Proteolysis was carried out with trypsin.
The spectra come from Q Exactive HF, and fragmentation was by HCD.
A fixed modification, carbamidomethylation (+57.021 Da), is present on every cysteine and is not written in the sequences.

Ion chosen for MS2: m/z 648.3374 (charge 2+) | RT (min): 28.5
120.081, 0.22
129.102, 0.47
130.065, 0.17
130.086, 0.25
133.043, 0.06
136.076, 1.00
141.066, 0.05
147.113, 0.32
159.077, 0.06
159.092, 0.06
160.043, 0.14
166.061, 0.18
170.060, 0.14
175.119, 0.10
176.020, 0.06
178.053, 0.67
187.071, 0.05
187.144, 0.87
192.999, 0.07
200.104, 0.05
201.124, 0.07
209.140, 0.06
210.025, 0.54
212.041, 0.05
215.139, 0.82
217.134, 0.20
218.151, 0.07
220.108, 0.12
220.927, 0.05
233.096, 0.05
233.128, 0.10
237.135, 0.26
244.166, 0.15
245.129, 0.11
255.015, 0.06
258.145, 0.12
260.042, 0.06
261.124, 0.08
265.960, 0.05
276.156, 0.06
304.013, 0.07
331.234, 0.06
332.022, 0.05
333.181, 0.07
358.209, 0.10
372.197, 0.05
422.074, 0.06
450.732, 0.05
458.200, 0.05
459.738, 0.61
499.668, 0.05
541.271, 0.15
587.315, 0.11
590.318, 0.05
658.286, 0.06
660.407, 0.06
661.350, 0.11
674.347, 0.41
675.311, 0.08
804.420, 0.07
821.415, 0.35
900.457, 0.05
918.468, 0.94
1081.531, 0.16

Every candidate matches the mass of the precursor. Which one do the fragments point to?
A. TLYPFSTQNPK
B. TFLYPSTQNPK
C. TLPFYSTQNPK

The answer is A. Count of matched b and y ions: 11 for A, 5 for B and 8 for C.

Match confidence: 0.99
Fragment assignments: {"imm(Y)": 136.076, "y8": 918.468, "a2": 187.144, "b2": 215.139, "y8++": 459.738, "y1-H2O": 129.102, "y6": 674.347, "y7": 821.415, "y1": 147.113, "y1-NH3": 130.086, "imm(F)": 120.081, "internal-PF-CO": 217.134, "y9": 1081.531, "y9++": 541.271, "y2": 244.166, "internal-PF": 245.129, "y5": 587.315, "internal-YP-CO": 233.128, "y3": 358.209, "internal-YP": 261.124, "internal-PFSTQN": 675.311, "y8-H2O": 900.457, "y8-H2O++": 450.732}